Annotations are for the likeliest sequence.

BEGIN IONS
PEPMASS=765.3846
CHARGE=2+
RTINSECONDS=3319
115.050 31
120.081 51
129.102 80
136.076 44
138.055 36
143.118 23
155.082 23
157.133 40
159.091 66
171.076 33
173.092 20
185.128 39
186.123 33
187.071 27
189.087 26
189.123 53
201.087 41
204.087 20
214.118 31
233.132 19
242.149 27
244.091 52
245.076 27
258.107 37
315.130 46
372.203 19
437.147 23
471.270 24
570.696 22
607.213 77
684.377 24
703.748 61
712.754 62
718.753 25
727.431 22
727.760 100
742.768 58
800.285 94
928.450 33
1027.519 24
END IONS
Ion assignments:
y2 +LG 189.123
b3 +WGK 372.203
b4 +V 471.270
b6 +NV 684.377
b8 +DE 928.450
b9 +V 1027.519
y3-H2O 242.149
imm. W 159.091
Matches: {"WGKVNVDEVGGEALG": "probable"}
Modified residues: none
Theoretical neutral mass: 1528.7522 Da
Precursor error: +1.6 ppm
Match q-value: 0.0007
Protein: Hemoglobin subunit beta (HBB, P68871)

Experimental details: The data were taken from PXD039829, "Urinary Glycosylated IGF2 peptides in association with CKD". The sample was prepared from Homo sapiens. Experimental condition: material: urine; method: CE-MS/MS, Orbitrap Velos, positive mode, HCD. Take into account that no protease digestion was applied to these peptides.